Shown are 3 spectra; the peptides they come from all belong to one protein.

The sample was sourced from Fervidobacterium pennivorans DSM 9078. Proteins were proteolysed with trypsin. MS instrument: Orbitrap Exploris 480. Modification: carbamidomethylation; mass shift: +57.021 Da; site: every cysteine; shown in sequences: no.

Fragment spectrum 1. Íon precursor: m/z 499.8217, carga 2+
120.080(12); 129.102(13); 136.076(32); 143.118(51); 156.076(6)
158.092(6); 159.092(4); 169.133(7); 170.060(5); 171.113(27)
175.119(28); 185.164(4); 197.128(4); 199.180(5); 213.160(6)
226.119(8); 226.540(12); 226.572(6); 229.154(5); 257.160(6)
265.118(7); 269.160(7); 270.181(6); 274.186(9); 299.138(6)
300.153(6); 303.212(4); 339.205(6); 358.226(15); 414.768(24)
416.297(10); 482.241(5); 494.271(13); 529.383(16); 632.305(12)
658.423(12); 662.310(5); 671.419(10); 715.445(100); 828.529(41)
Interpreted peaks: {"175.119": "y1 +R", "303.212": "y2 +K", "416.297": "y3 +L", "529.383": "y4 +I", "658.423": "y5 +E", "715.445": "y6 +G", "358.226": "y6++", "828.529": "y7 +I", "414.768": "y7++", "171.113": "b2 +GL", "158.092": "y1-NH3", "143.118": "a2", "300.153": "internal IGE"}
Best candidate: GLIGEILKR [0.99]

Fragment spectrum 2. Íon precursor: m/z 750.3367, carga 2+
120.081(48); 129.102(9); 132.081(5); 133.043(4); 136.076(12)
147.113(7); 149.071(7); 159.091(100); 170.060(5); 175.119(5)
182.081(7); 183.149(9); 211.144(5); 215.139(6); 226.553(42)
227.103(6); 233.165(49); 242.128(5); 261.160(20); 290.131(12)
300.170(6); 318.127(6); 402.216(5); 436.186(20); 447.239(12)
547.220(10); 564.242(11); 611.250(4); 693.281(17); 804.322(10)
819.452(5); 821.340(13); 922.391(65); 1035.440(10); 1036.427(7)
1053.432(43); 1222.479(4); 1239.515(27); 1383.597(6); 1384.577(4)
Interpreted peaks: {"147.113": "y1 +K", "436.186": "y3 +CE", "564.242": "y4 +Q", "693.281": "y5 +E", "821.340": "y6 +Q", "922.391": "y7 +T", "1053.432": "y8 +M", "1239.515": "y9 +W", "261.160": "b2 +FL", "447.239": "b3 +W", "129.102": "y1-H2O", "547.220": "y4-NH3", "804.322": "y6-NH3", "1222.479": "y9-NH3", "611.250": "y9-H2O++", "233.165": "a2", "290.131": "internal WM-CO", "300.170": "internal LW", "318.127": "internal WM", "120.081": "immonium F", "133.043": "immonium C(cam)", "159.091": "immonium W"}
Best candidate: FLWMTQEQCEK [0.99]

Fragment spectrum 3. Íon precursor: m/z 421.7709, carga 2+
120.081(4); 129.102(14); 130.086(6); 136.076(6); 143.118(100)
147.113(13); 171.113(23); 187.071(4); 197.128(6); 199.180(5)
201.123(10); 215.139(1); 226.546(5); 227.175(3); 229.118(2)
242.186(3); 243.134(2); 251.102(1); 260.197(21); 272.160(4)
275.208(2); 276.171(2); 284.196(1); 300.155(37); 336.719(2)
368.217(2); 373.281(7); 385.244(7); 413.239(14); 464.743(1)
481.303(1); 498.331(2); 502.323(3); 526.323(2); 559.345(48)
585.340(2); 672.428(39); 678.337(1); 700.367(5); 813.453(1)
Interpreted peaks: {"147.113": "y1 +K", "260.197": "y2 +L", "373.281": "y3 +I", "502.323": "y4 +E", "559.345": "y5 +G", "672.428": "y6 +I", "336.719": "y6++", "171.113": "b2 +GL", "284.196": "b3 +I", "129.102": "y1-H2O", "130.086": "y1-NH3", "242.186": "y2-H2O", "143.118": "a2", "187.071": "internal GE", "199.180": "internal LI-CO", "215.139": "internal EI-CO", "227.175": "internal LI", "243.134": "internal EI", "300.155": "internal IGE", "413.239": "internal LIGE"}
Best candidate: GLIGEILK [0.99]

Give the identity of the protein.
Nucleoside diphosphate kinase (ndk, H9UCK0).

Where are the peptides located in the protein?
GLIGEILK (16-23), GLIGEILKR (16-24), FLWMTQEQCEK (37-47).

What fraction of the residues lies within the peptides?
The peptides cover 20 of the 147 residues, i.e. 14%.